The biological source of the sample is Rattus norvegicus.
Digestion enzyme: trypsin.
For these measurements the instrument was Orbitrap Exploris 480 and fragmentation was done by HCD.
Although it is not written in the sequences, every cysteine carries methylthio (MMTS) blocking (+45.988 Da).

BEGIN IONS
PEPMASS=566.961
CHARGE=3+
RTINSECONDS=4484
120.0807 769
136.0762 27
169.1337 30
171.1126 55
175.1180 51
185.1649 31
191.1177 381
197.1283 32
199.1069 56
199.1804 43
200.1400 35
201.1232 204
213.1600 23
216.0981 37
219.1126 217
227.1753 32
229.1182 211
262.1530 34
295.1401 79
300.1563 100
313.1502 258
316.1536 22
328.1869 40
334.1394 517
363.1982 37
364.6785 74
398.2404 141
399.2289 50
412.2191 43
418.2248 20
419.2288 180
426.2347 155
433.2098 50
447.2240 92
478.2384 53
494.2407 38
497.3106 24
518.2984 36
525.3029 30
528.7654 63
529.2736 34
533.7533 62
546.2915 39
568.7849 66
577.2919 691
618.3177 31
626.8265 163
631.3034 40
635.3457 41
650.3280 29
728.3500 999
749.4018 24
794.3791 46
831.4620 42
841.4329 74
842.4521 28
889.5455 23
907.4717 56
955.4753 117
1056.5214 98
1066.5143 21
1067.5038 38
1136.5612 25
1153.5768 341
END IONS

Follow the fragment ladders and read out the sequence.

The 3+ precursor at m/z 566.961 corresponds to a neutral mass of 1697.861 Da.

Stepping through the y ions from the C-terminus, beginning from water plus a proton (19.018):
y1 175.1180: +156.1002 = R
y2 262.1530: +87.0350 = S
y3 363.1982: +101.0452 = T
y4 494.2407: +131.0425 = M
y5 631.3034: +137.0627 = H
y6 728.3500: +97.0466 = P
y7 841.4329: +113.0829 = L/I
y8 955.4753: +114.0424 = N
y9 1056.5214: +101.0461 = T
y10 1153.5768: +97.0554 = P
Interval from the last y ion to the full peptide (MH+): 545.29 = an unresolved gap

b ions in order from the N-terminus, measured from a proton (1.007):
b2 219.1126: +218.1053 = possibly A + F
b3 334.1394: +115.0268 = D
b4 447.2240: +113.0846 = L/I
b5 546.2915: +99.0675 = V

That gives [218.1053]DLVPTNLPHMTSR; these steps do not settle the rest. Any L could be I.

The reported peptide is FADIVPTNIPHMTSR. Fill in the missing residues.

Gap 218.1053 -> FA (218.106)
Total: 1697.856 Da calculated, 1697.861 Da from the precursor.

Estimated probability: 0.99
Fragment ions: y6 728.3500, immonium F 120.0807, y10 2+ 577.2919, b3 334.1394, a2 191.1177, y10 1153.5768, int. PTN 313.1502, b2 219.1126, int. DI 229.1182, int. DI-CO 201.1232, a4 419.2288, y11 2+ 626.8265, int. PTNI 426.2347, y8 955.4753, int. ADI 300.1563, y9 1056.5214, b4 447.2240, int. PTN-H2O 295.1401, y6 2+ 364.6785, y7 841.4329, y9 2+ 528.7654, int. PT 199.1069, int. PT-CO 171.1126, y8 2+ 478.2384, y1 175.1180, y7-H2O 2+ 412.2191, int. DIV 328.1869, y5 631.3034, b5 546.2915, y4 494.2407, y3 363.1982, int. TN 216.0981, a5 518.2984, y2 262.1530, int. VP 197.1283, int. IV-CO 185.1649, y11-NH3 2+ 618.3177, int. VP-CO 169.1337, int. IV 213.1600, y5 2+ 316.1536